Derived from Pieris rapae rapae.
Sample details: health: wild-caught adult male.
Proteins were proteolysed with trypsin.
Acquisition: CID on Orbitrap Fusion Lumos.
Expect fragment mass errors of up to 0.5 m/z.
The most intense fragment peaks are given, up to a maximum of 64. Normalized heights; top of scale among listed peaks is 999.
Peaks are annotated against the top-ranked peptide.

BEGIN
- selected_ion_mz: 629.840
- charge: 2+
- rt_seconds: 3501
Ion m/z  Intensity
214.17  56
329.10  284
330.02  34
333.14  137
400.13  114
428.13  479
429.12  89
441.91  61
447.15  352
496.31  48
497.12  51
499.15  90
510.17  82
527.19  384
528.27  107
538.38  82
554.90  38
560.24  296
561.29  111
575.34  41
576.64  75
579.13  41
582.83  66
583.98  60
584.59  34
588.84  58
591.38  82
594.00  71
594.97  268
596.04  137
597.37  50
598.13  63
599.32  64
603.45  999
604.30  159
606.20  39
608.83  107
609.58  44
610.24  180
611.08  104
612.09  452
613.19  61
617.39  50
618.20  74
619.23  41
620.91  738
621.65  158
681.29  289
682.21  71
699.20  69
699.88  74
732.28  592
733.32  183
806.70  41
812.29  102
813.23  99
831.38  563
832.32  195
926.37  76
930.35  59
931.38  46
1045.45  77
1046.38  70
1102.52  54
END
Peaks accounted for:
333.14: y3 +GTR
447.15: y4 +N
560.24: y5 +L
732.28: y7 +TA
831.38: y8 +V
1045.45: y10 +DV
1102.52: y11 +G
214.17: b2 +[+57.0215]-VG
329.10: b3 +D
428.13: b4 +V
527.19: b5 +V
699.20: b7 +TA
812.29: b8 +L
926.37: b9 +N
510.17: b5-NH3
610.24: b6-H2O
681.29: b7-H2O
400.13: a4
499.15: a5
620.91: precursor-H2O(2+)
528.27: b5 13C
561.29: y5 13C
682.21: b7-H2O 13C
733.32: y7 13C
832.32: y8 13C
Top candidate: [+57.0215]-VGDVVTALNGTR (prob. 0.85)
PTMs: carbamidomethylation on the N-terminus
Calculated monoisotopic mass: 1257.6677 Da
Backbone bonds with an ion: 8 of 11
Residues whose order the peaks leave open: T6-A7, G10-R12